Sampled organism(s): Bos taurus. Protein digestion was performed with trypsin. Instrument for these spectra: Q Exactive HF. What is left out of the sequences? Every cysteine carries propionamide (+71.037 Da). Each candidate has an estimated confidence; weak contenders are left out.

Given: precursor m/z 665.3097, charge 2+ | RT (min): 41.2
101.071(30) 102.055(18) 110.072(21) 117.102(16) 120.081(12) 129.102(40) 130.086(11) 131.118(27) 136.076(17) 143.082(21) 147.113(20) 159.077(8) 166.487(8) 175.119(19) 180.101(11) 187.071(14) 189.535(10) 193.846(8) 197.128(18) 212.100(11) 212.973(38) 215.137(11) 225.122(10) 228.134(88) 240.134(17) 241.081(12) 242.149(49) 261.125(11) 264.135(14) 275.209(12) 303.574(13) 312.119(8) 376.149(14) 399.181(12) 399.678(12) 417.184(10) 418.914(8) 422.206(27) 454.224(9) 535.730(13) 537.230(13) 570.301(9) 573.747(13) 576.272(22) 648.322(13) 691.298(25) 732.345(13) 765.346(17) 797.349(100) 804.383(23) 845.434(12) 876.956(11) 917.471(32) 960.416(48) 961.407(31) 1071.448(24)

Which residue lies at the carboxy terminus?
Residue: lysine (K).

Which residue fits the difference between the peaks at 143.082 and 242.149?
The distance between the peaks is 99.067, which fits the residue mass of valine (V), 99.068.

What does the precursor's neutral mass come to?
Taking the proton mass 1.00728 off the m/z and then multiplying by 2 gives 1328.605 Da.

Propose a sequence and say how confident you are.
AAVQYPYDMGSK
Estimated probability: 99%

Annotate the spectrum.
mz,ion
147.113,y1
422.206,y4
537.230,y5
797.349,y7
399.181,y7^2
960.416,y8
143.082,b2
242.149,b3
129.102,y1-H2O
130.086,y1-NH3
1071.448,y9-NH3
535.730,y9-H2O^2
376.149,internal-PYD
101.071,Imm-Q
136.076,Imm-Y

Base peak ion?
The peak at m/z 797.349 is y7: the last 7 residues (PYDMGSK), charge 1+.